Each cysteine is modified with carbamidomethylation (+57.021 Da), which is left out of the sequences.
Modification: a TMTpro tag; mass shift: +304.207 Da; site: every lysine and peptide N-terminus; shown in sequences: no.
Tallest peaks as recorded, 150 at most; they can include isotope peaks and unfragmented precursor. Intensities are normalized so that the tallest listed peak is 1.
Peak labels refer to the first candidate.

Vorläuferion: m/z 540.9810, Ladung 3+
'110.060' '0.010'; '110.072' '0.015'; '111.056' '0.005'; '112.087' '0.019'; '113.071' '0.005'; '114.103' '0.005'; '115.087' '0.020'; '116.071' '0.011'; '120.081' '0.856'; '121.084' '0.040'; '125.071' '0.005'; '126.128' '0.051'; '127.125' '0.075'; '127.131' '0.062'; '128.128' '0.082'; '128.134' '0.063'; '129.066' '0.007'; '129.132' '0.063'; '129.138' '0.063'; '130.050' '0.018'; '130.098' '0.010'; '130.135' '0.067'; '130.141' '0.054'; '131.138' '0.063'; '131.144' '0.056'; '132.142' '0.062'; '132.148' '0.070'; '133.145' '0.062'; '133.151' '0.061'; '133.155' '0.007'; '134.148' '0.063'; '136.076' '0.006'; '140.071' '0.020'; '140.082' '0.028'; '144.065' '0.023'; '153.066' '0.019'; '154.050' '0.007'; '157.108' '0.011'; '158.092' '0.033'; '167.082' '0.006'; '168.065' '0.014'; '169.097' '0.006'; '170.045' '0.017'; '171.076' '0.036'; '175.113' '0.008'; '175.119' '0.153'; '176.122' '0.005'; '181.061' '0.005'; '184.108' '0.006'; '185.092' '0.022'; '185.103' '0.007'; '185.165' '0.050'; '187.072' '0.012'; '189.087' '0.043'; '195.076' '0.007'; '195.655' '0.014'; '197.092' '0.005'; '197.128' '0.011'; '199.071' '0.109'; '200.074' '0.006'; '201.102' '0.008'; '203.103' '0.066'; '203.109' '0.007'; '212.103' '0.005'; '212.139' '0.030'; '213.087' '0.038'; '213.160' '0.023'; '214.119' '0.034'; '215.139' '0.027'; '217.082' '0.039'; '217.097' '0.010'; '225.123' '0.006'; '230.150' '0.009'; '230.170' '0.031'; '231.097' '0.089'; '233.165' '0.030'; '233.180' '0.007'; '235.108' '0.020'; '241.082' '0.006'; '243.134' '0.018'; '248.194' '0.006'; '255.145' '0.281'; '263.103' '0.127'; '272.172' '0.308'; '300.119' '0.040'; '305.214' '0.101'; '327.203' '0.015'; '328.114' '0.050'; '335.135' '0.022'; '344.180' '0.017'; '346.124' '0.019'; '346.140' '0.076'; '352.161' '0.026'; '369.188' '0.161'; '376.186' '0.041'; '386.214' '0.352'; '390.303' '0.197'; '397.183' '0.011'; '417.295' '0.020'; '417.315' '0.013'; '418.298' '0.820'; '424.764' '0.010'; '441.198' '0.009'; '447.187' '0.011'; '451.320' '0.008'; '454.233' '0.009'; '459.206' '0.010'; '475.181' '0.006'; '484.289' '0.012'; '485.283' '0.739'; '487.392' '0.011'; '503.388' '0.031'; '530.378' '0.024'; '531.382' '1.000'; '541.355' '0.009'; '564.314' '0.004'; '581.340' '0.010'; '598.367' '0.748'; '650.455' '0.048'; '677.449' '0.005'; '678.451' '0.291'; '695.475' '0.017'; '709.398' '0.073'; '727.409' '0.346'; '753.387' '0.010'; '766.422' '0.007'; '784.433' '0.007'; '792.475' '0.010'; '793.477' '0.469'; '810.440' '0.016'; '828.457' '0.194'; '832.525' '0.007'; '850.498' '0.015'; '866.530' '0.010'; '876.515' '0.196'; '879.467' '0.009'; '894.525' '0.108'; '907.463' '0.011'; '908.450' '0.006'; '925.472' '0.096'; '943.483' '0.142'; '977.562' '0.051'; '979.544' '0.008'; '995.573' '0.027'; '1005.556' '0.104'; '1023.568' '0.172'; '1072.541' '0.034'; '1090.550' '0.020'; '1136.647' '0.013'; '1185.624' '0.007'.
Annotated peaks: 112.09 -> Imm-R-NH3, 120.08 -> Imm-F, 121.08 -> Imm-F M+1, 126.13 -> reporter, 127.13 -> reporter, 127.13 -> reporter, 128.13 -> reporter, 128.13 -> reporter, 129.13 -> reporter, 129.14 -> reporter, 130.14 -> reporter, 130.14 -> reporter, 131.14 -> reporter, 131.14 -> reporter, 132.14 -> reporter, 132.15 -> reporter, 133.15 -> reporter, 133.15 -> reporter, 133.16 -> reporter, 134.15 -> reporter, 157.11 -> y1-H2O, 158.09 -> y1-NH3, 175.12 -> y1, 176.12 -> y1 M+1, 184.11 -> int. NP-CO, 185.17 -> int. LV-CO, 189.09 -> int. DT-CO, 199.07 -> int. DT-H2O, 200.07 -> int. DT-H2O M+1, 203.10 -> int. TE-CO, 212.10 -> int. NP, 213.09 -> int. TE-H2O, 213.16 -> int. LV, 214.12 -> int. VN, 215.14 -> int. EL-CO, 217.08 -> int. DT, 225.12 -> int. EL-H2O, 231.10 -> int. TE, 235.11 -> int. FD-CO, 243.13 -> int. EL, 255.15 -> y2-NH3, 263.10 -> int. FD, 272.17 -> y2, 305.21 -> intact tag, 327.20 -> int. LVN, 328.11 -> int. DTE-H2O, 344.18 -> int. TEL, 346.12 -> int. DTE, 369.19 -> y3-NH3, 376.19 -> int. LFD, 386.21 -> y3, 390.30 -> a1, 418.30 -> b1, 459.21 -> int. DTEL, 485.28 -> y4, 503.39 -> a2, 531.38 -> b2, 581.34 -> y5-NH3, 598.37 -> y5, 650.46 -> a3, 678.45 -> b3, 709.40 -> y6-H2O, 727.41 -> y6, 793.48 -> b4, 810.44 -> y7-H2O, 828.46 -> y7, 866.53 -> a5, 876.52 -> b5-H2O, 894.53 -> b5, 925.47 -> y8-H2O, 943.48 -> y8, 995.57 -> a6, 1005.56 -> b6-H2O, 1023.57 -> b6, 1072.54 -> y9-H2O, 1090.55 -> y9, 1136.65 -> b7, 1185.62 -> y10-H2O
Top candidate: ILFDTELVNPR
Estimated confidence: high
Modified residues: only the fixed ones
Formula: C68[13C]7H122N16[15N]2O21
Precursor mass error: +0.3 ppm
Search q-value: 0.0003
Source protein: Nidogen-1 (NID1, A0A9F2R418)
Residues: 1057-1067
Taxon: Python bivittatus
Observed mass: 1619.921 Da
Order not shown by the fragments: none

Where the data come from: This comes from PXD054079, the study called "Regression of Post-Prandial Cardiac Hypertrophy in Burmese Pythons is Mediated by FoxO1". Derived from Python bivittatus. Protease used: trypsin. The mass spectrometer was Q Exactive HF-X. Charge deconvolution was applied to those fragments whose charge was readable.